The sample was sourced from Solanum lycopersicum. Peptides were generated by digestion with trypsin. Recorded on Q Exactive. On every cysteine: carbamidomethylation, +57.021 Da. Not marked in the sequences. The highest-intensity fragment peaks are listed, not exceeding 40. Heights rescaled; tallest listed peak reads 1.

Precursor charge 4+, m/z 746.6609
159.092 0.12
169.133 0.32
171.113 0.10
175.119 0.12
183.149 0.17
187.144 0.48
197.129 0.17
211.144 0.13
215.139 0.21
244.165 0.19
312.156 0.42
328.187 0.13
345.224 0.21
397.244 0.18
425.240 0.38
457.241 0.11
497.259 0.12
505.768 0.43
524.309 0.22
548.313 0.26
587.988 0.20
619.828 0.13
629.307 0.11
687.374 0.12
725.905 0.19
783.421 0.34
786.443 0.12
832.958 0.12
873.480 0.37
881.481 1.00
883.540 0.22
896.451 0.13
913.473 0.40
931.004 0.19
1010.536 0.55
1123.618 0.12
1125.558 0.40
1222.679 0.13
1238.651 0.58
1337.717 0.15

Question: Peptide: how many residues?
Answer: The peptide is 28 residues long.

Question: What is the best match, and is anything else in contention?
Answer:
1) LGSNADKINPLVPVDLVIDHSVQVDVAR 0.99

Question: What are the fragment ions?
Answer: y1+ (175.12) | y3+ (345.22) | y6+ (687.37) | y7+ (786.44) | y8+ (873.48) | y10+ (1125.56) | y11+ (1238.65) | y11++ (619.83) | y12+ (1337.72) | y13++ (725.91) | y14++ (783.42) | y15++ (832.96) | y16++ (881.48) | y16+++ (587.99) | y17++ (931.00) | b2+ (171.11) | b9+ (913.47) | b9++ (457.24) | b10+ (1010.54) | b10++ (505.77) | b11+ (1123.62) | b12+ (1222.68) | b9-NH3+ (896.45) | b10-NH3++ (497.26) | internal VP-CO (169.13) | internal PL-CO (183.15) | internal VP (197.13) | internal PL (211.14) | internal PVD (312.16) | internal VDL (328.19) | internal PVDL (425.24) | internal PVDLV (524.31)

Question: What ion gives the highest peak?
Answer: m/z 881.481: y16++, the last 16 residues (PVDLVIDHSVQVDVAR), charge 2+.